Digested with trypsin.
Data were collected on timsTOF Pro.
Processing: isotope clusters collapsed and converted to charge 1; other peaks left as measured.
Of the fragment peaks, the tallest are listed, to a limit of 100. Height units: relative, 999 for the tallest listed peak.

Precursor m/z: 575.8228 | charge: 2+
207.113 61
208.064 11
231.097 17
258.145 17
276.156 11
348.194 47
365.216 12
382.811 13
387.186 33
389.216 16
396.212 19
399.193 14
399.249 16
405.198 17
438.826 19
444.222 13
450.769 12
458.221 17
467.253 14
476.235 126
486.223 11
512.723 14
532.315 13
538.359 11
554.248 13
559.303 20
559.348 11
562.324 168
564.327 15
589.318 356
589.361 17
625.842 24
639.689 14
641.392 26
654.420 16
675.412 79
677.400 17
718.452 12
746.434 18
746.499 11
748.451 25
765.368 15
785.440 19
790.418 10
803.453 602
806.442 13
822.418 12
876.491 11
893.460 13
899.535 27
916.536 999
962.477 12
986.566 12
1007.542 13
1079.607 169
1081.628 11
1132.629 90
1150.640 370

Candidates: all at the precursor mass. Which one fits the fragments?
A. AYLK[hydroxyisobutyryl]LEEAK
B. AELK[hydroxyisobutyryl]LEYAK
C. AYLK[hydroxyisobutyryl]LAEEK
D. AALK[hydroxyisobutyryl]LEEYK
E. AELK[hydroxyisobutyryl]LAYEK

Candidate C. Looking at matched b and y ions, we get 9 for A, 3 for B, 11 for C, 1 for D and 3 for E.

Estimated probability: 90%
What each peak is: 207.113 -> a2, 258.145 -> y2-H2O, 276.156 -> y2, 348.194 -> b3, 365.216 -> b6-NH3^2, 387.186 -> y3-H2O, 405.198 -> y3, 458.221 -> y4-H2O, 476.235 -> y4, 562.324 -> b4, 589.318 -> y5, 675.412 -> b5, 718.452 -> a6, 746.434 -> b6, 785.440 -> y6-H2O, 803.453 -> y6, 916.536 -> y7, 1079.607 -> y8, 1150.640 -> prec